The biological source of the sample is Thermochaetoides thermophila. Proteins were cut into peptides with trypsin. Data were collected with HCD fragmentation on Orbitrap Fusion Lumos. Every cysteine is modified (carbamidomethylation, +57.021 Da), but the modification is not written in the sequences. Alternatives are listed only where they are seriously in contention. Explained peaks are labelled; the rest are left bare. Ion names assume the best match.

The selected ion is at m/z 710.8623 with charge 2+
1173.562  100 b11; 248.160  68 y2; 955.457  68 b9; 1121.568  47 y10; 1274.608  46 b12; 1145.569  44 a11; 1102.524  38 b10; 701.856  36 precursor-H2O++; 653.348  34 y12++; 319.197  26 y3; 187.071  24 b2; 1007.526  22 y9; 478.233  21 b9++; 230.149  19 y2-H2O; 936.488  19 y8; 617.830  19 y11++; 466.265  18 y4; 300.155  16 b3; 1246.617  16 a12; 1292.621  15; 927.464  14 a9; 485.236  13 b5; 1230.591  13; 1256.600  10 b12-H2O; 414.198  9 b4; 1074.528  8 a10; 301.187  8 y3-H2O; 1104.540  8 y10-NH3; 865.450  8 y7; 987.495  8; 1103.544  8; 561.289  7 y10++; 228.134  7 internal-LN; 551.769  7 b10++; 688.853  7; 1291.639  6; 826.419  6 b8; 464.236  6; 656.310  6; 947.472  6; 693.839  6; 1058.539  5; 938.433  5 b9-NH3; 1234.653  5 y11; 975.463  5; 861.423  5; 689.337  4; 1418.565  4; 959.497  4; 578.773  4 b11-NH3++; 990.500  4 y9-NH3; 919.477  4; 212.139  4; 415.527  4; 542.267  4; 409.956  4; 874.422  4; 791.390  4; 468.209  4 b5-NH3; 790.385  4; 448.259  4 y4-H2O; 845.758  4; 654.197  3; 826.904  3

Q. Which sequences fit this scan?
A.
1) DALNAARNEFATK (confidence 0.99)

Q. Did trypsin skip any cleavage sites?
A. 1, on the C-terminal side of R7.

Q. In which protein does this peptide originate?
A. Glucosidase 2 subunit beta (CTHT_0046400, G0S9M2, Chaetomium thermophilum), residues 398 to 410.

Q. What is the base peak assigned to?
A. m/z 1173.562 = b11; the first 11 residues (DALNAARNEFA), charge 1+.

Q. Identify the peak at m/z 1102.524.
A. The peak at m/z 1102.524 is b10: the first 10 residues (DALNAARNEF), charge 1+.